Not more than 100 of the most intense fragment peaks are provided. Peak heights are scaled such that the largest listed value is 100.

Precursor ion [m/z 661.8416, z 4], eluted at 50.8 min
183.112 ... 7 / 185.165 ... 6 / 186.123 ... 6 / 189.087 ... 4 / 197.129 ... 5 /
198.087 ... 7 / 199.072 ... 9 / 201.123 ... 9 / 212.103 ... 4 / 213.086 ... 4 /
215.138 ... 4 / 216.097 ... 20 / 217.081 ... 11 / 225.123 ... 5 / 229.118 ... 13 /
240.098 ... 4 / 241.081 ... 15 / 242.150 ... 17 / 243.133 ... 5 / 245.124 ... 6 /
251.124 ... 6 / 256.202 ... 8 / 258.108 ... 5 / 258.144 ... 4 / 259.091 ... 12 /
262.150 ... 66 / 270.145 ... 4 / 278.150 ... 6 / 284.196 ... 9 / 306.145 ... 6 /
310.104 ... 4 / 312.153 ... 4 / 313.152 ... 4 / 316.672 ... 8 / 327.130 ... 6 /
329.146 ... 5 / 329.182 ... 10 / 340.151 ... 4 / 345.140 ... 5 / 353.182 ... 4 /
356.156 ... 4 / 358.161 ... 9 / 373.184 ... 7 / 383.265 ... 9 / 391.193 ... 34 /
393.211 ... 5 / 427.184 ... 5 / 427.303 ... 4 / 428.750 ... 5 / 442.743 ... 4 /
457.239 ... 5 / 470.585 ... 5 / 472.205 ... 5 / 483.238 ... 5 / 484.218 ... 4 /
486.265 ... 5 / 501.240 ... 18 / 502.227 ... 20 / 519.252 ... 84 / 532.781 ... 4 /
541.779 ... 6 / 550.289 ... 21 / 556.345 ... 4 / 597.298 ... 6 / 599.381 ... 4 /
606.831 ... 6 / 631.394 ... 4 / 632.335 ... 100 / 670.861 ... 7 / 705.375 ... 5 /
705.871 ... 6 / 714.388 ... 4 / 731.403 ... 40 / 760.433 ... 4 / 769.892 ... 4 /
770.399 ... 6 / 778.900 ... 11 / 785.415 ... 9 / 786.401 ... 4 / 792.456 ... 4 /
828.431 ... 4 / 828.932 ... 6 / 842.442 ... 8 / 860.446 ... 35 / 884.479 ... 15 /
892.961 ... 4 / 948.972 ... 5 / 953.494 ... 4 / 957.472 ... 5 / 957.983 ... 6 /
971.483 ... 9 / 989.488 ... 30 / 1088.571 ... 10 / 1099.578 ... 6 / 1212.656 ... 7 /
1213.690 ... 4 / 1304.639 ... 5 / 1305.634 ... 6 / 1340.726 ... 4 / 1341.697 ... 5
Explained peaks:
186.123: b1
189.087: internal-SE-CO
198.087: internal-SQ-H2O
199.072: internal-SE-H2O
201.123: internal-EV-CO
215.138: internal-LE-CO
216.097: internal-SQ
217.081: internal-SE
225.123: internal-LE-H2O
229.118: internal-EV
240.098: internal-QE-H2O
241.081: internal-EE-H2O
242.150: internal-QL
243.133: internal-LE
245.124: y2-NH3
251.124: y4-H2O²⁺
258.108: internal-QE
259.091: internal-EE
262.150: y2
316.672: y5²⁺
327.130: internal-QSE-H2O
329.146: internal-NDV
329.182: internal-SQL
340.151: internal-EVE-H2O
345.140: internal-QSE
358.161: internal-EVE
373.184: y3-H2O
391.193: y3
393.211: b6²⁺
427.303: b3
442.743: b7²⁺
457.239: internal-SQLQ
472.205: internal-LEND
486.265: b8²⁺
501.240: y4-H2O
502.227: y4-NH3
519.252: y4
541.779: b9-NH3²⁺
550.289: b9²⁺
556.345: b4
606.831: b10²⁺
632.335: y5
670.861: b11²⁺
705.375: b12-H2O²⁺
705.871: b12-NH3²⁺
731.403: y6
769.892: b13-H2O²⁺
770.399: b13-H2O²⁺ 13C
778.900: b13²⁺
785.415: b6
828.431: b14²⁺
828.932: b14²⁺ 13C
842.442: y7-H2O
860.446: y7
884.479: b7
892.961: b15²⁺
948.972: b16-NH3²⁺
953.494: b8-H2O
957.472: b16²⁺
971.483: y8-H2O
989.488: y8
1088.571: y9
1099.578: b9
1212.656: b10
1304.639: y11
1305.634: y11 13C
1340.726: b11
Match: (cam)-KKLENDVSQLQSEVEEVIQESR 70%
Precursor neutral mass: 2643.337 Da

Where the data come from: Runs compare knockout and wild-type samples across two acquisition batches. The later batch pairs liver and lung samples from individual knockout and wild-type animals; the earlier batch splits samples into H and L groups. Recorded for this sample: genotype: wild type. Protease: trypsin. The spectra were recorded with HCD fragmentation.